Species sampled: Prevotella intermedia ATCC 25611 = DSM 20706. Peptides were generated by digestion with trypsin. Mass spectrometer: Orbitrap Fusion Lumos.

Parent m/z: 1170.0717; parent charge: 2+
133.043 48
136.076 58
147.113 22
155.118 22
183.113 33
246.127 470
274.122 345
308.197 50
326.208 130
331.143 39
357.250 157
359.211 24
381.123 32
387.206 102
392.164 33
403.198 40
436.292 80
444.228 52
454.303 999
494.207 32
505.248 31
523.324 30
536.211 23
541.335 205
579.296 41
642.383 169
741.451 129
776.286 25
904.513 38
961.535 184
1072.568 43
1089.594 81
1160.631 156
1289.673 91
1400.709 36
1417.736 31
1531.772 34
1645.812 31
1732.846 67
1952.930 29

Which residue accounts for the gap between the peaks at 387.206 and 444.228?
It works out to 57.022, which fits glycine (G) (residue mass 57.021).

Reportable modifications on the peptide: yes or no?
Yes, it is modified: carbamidomethylation on C1.

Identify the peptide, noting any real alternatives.
C(cam)LIGYSNNQEAQGYVTSPPLK
Conf.: secure
Other candidates: n/a

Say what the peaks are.
a1+ (133.04); Y immonium (136.08); y1+ (147.11); a2+ (246.13); b2+ (274.12); int. PPL (308.20); y3+ (357.25); a3+ (359.21); b3+ (387.21); y4-H2O+ (436.29); b4+ (444.23); y4+ (454.30); y5-H2O+ (523.32); y5+ (541.34); y6+ (642.38); y7+ (741.45); y8+ (904.51); y9+ (961.54); y10-NH3+ (1072.57); y10+ (1089.59); y11+ (1160.63); y12+ (1289.67); y13-NH3+ (1400.71); y13+ (1417.74); y14+ (1531.77); y15+ (1645.81); y16+ (1732.85); y18+ (1952.93)

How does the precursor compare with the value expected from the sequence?
We calculate m/z 1170.0704, so the error is +1.1 ppm.